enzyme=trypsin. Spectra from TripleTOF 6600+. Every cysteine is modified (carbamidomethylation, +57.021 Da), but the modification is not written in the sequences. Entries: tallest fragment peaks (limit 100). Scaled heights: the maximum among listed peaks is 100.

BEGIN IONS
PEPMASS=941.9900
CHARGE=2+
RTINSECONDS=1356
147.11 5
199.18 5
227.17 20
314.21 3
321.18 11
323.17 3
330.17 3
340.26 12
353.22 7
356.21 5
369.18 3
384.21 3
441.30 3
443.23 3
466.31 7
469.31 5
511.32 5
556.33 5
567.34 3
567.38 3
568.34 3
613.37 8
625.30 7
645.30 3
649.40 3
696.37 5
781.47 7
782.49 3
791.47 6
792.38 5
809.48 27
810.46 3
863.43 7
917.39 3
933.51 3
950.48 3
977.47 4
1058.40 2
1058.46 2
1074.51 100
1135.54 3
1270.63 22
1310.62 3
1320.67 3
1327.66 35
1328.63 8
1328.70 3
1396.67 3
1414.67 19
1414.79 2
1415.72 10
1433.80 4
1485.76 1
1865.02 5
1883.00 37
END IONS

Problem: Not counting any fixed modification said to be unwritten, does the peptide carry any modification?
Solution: Nope.

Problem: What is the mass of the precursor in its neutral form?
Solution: In daltons, 1881.965, from (m/z − 1.00728) × 2.

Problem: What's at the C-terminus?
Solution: The residue is lysine (K).

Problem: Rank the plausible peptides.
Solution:
1) LLLESGPVPNADNIESSK - 99%

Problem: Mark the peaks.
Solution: 147.11 -> y1 +K | 321.18 -> y3 +SS | 792.38 -> y7 | 977.47 -> y9 +NA | 1074.51 -> y10 +P | 1270.63 -> y12 +PV | 1327.66 -> y13 +G | 1414.67 -> y14 +S | 227.17 -> b2 +LL | 340.26 -> b3 +L | 469.31 -> b4 +E | 556.33 -> b5 +S | 613.37 -> b6 +G | 809.48 -> b8 +PV | 1320.67 -> b13 | 1310.62 -> y13-NH3 | 1396.67 -> y14-H2O | 791.47 -> b8-H2O | 199.18 -> a2 | 330.17 -> LES internal

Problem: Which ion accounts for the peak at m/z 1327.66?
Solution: m/z: 1327.66 | Ion: y13 | Description: the last 13 residues (GPVPNADNIESSK), charge 1+

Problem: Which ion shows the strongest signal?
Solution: The ion y10 gives the peak at m/z 1074.51; it corresponds to the last 10 residues (PNADNIESSK), charge 1+.

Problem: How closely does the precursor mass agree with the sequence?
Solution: From the calculated m/z, 941.9915, an error of -1.6 ppm follows.